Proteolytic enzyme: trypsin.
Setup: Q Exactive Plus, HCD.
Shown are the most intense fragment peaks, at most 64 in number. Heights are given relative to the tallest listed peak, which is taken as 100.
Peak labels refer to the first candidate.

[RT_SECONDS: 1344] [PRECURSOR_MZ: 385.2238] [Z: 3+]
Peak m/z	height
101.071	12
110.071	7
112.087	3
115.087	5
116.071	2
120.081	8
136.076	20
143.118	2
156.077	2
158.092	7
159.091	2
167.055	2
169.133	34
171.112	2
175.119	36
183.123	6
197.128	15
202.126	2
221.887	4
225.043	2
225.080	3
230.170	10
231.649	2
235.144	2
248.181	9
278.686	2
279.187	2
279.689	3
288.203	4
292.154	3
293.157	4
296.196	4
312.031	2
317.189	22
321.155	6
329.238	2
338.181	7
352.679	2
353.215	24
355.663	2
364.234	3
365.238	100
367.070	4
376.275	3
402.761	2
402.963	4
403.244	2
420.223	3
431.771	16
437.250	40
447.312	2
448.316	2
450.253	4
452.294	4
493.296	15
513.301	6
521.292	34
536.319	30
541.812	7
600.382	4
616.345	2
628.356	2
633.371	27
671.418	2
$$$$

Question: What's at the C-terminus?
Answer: Arginine, written R.

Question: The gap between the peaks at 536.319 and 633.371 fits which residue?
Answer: The two peaks differ by 97.052; this matches proline (P), residue mass 97.053.

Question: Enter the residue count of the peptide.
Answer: The peptide is 8 residues long.

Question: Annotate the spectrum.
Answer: 112.087 is imm R-NH3 | 136.076 is imm Y | 158.092 is y1-NH3 | 169.133 is internal PV-CO | 175.119 is y1 | 197.128 is internal PV | 230.170 is intact tag | 296.196 is internal PVV | 317.189 is y5²⁺ | 321.155 is y2-NH3 | 338.181 is y2 | 420.223 is y3-NH3 | 437.250 is y3 | 493.296 is a3 | 521.292 is b3 | 536.319 is y4 | 616.345 is y5-NH3 | 633.371 is y5

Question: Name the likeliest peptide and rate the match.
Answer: [TMT6plex]-AGYPVVYR
Conf.: 99%
Could also be: -

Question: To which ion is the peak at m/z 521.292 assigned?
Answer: The peak at m/z 521.292 belongs to b3, i.e. the first 3 residues (AGY), charge 1+.

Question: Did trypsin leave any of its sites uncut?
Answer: No.

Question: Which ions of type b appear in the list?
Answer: b3.

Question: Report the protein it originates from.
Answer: Tripartite tricarboxylate transporter substrate binding protein (DQK91_02585, A0A6P1ZQS4), residues 284 to 291.